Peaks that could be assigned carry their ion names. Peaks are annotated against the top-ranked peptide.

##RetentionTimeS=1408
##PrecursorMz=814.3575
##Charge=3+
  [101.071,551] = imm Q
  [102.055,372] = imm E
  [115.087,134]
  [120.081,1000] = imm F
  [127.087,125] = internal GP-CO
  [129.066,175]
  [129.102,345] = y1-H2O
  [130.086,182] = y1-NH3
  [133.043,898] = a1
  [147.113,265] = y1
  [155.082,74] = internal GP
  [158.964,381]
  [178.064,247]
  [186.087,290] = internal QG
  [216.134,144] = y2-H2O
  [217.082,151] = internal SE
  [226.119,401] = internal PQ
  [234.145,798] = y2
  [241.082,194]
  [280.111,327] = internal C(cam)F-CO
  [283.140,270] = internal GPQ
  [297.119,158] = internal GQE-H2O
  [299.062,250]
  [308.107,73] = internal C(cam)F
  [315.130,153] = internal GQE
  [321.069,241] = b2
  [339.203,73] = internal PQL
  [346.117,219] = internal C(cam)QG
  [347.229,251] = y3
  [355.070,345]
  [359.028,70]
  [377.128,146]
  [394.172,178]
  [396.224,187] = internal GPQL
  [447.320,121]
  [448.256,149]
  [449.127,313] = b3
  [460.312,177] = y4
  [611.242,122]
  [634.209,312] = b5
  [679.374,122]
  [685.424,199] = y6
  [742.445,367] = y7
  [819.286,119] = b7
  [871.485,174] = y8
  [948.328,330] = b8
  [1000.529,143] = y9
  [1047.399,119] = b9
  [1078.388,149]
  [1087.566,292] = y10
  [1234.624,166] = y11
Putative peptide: C(cam)C(cam)QGQGQEVC(cam)FSEEGPQLISK (confidence 99%)
PTMs: carbamidomethylation on C1, carbamidomethylation on C2 and carbamidomethylation on C10 | Calculated mass: 2440.0457 Da | Mass error: +2.0 ppm | Explained intensity: 79% | Source protein: Alpha-fetoprotein (AFP, P49066) | Species: Equus caballus | Precursor neutral mass: 2440.051 Da

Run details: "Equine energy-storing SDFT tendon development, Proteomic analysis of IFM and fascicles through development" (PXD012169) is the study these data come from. In terms of species, the sample is from Equus caballus. Sample details: material: superficial digital flexor tendon interfascicular matrix; time: foetus (6-9 months gestation). Digestion enzyme: trypsin. Instrument used: Q Exactive.